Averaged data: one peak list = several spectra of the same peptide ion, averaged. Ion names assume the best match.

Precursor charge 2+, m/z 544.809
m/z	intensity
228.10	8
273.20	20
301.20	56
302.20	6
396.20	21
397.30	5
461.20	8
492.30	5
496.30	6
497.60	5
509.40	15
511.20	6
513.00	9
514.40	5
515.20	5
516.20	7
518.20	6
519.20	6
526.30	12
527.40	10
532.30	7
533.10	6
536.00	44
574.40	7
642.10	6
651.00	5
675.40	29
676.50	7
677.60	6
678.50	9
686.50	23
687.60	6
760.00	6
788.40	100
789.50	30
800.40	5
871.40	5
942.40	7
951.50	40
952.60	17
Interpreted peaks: 461.20: y5, 574.40: y6, 675.40: y7, 788.40: y8, 951.50: y9, 301.20: b2, 515.20: b4, 800.40: b7, 871.40: b8, 942.40: b9, 396.20: b3-H2O, 273.20: a2, 536.00: parent-H2O++, 397.30: b3-H2O M+1, 676.50: y7 M+1, 789.50: y8 M+1, 952.60: y9 M+1
Peptide matches:
- HYLTITAAAK, 99%
Modifications: none
Formula: C50H81N13O14
Intensity explained: 70%
Backbone bonds with an ion: 8 of 9
Protein: Poly(A) polymerase pla1 (pla1, Q10295)
Protein positions: 359-368
Taxon: Schizosaccharomyces pombe
Residues the ladder does not order: T6-A7

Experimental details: The sample comes from Schizosaccharomyces pombe. Acquired with CID fragmentation. MS2 resolution: low (0.5 m/z tolerance).